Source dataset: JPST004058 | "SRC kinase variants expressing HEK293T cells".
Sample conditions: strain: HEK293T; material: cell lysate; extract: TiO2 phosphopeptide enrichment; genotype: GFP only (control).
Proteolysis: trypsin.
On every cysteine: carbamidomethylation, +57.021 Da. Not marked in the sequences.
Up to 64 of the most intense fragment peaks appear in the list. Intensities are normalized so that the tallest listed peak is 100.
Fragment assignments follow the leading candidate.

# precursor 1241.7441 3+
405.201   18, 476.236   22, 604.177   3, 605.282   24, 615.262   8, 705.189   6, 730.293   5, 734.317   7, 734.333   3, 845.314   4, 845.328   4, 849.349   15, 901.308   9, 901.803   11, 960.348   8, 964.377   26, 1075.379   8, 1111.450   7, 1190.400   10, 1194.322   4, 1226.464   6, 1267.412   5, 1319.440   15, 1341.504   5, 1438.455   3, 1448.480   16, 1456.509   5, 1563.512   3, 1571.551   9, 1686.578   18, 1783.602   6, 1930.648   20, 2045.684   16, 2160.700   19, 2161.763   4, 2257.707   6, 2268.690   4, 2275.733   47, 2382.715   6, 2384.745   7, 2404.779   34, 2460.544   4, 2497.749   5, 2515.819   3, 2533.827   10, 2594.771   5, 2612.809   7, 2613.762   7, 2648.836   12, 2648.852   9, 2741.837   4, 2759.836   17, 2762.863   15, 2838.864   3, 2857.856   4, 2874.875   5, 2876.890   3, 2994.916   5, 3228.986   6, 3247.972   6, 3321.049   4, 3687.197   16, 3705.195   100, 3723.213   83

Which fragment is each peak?
mz,ion
405.201,y3
476.236,y4
605.282,y5
615.262,b6
730.293,b7
734.317,y6
845.314,b8
849.349,y7
901.308,y15++
901.803,y15++ iso1
960.348,b9
964.377,y8
1075.379,b10
1111.450,y9
1190.400,b11
1226.464,y10
1267.412,y21++
1319.440,b12
1341.504,y11
1448.480,b13
1456.509,y12
1563.512,b14
1571.551,y13
1686.578,y14
1783.602,y15-H2O
1930.648,y16
2045.684,y17
2160.700,y18
2257.707,y19-H2O
2275.733,y19
2382.715,b21
2404.779,y20
2497.749,b22
2515.819,y21-H2O
2533.827,y21
2594.771,b23-H2O
2612.809,b23
2648.836,y22
2741.837,b24-H2O
2759.836,b24
2874.875,b25
3247.972,b28
3723.213,precursor

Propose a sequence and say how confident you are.
LAADEDDDDDDEEDDDEDDDDDDFDDEEAEEK (confidence 0.99)

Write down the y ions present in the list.
y3, y4, y5, y6, y7, y8, y9, y10, y11, y12, y13, y14, y15, y16, y17, y18, y19, y20, y21 and y22.

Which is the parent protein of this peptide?
Nucleophosmin (NPM1, P06748), residues 158 to 189.